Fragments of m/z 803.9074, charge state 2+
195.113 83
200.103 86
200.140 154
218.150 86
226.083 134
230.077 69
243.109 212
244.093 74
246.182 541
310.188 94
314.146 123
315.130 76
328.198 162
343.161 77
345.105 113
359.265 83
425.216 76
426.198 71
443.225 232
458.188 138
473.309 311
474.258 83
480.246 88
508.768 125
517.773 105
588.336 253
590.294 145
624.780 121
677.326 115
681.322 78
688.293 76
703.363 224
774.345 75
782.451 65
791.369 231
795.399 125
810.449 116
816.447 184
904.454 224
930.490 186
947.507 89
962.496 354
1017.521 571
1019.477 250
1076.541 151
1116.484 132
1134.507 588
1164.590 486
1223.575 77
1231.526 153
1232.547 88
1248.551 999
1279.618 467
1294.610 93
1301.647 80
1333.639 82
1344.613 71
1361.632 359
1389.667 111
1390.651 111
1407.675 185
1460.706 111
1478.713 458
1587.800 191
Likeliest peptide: KAQDFSNLDDNIVK
Confidence: 0.99
Could also be: nothing close
Modifications: none
Calculated monoisotopic mass: 1605.7999 Da
Intensity explained: 79%
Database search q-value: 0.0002
Species: Saccharomyces cerevisiae
Precursor neutral mass: 1605.800 Da
Peak annotations:
1248.551	b11
1134.507	b10
1017.521	y9
246.182	y2
1164.590	y10
1279.618	y11
1478.713	y13
1361.632	b12
473.309	y4
588.336	y5
1019.477	b9
443.225	b4
791.369	b7
703.363	y6
904.454	b8
930.490	y8
1407.675	y12
816.447	y7
328.198	b3
200.140	b2
1231.526	b11-17
590.294	b5
458.188	internal-NLDD
795.399	p-17^2+
624.780	b11^2+
677.326	b6
345.105	internal-DDN
1460.706	b13
1390.651	y12-17
1389.667	y12-18
310.188	b3-18
200.103	internal-AQ
359.265	y3
1333.639	a12
681.322	b12^2+
343.161	internal-NLD
425.216	b4-18
315.130	internal-AQD
774.345	b7-17
244.093	internal-QD
1344.613	b12-17
426.198	b4-17
230.077	internal-DN

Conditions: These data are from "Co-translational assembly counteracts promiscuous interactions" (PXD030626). The sample originates from Saccharomyces cerevisiae. Sample details: material: affinity pull-down eluate. The peptides result from digestion with trypsin. Tandem mass spectra were obtained on Orbitrap Fusion Lumos. Multiply charged fragments may be listed at their singly charged m/z, since the data were charge-deconvoluted.